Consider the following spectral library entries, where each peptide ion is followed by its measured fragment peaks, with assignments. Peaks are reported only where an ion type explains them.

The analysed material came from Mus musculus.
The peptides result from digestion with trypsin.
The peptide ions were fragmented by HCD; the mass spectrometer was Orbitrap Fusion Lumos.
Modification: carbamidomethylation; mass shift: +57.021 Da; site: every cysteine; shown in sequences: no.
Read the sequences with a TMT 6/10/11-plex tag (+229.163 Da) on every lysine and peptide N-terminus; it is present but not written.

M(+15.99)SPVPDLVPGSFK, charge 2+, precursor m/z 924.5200
- 120.08:4.3 immonium F
- 230.17:31.7 cleaved tag
- 326.17:7.4 int. PDL
- 376.28:17.5 y1
- 377.21:8.9 b1
- 400.24:9.4 b2-CH4SO
- 425.24:2.8 int. VPDL
- 464.24:4.7 b2
- 523.34:5.0 y2
- 596.36:20.7 b4-CH4SO
- 610.38:4.3 y3
- 632.37:4.6 a4
- 660.36:6.4 b4
- 667.40:3.4 y4
- 764.45:100.0 y5
- 808.44:24.6 b6-CH4SO
- 863.52:7.8 y6
- 872.44:3.7 b6
- 892.52:34.9 precursor-CH4SO^2
- 921.52:12.5 b7-CH4SO
- 976.60:10.0 y7
- 985.52:4.5 b7
- 1020.59:16.2 b8-CH4SO
- 1084.59:3.4 b8
- 1188.68:23.5 y9
- 1384.80:7.6 y11
- 1471.84:3.5 y12
How sure: confident, 99%

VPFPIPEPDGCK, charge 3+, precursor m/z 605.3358
- 120.08:4.7 immonium F
- 183.15:6.2 int. PI-CO
- 185.09:4.2 int. PD-CO
- 199.11:16.1 int. PE-CO
- 209.09:1.4 int. PE-H2O
- 211.14:1.5 int. PI
- 213.09:5.8 int. PD
- 217.13:2.9 int. PF-CO
- 227.10:12.8 int. PE
- 230.17:22.0 cleaved tag
- 245.13:7.2 int. PF
- 270.11:2.1 int. PDG
- 301.24:15.0 a1
- 329.24:41.9 b1
- 342.18:4.5 int. PFP
- 376.28:18.8 y1
- 394.20:3.7 y5-H2O^2
- 403.21:23.6 y5^2
- 426.29:5.9 b2
- 455.27:2.2 int. PFPI
- 536.31:8.7 y2
- 545.37:15.6 a3
- 573.36:100.0 b3
- 593.33:46.6 y3
- 642.42:1.7 a4
- 670.41:5.9 b4
- 690.34:3.0 y4-H2O
- 708.36:30.4 y4
- 755.50:18.1 a5
- 783.50:19.9 b5
- 787.40:2.9 y5-H2O
- 805.41:52.1 y5
- 916.44:3.5 y6-H2O
- 934.45:4.2 y6
- 1009.59:1.9 b7
- 1031.50:20.8 y7
How sure: confident, 99%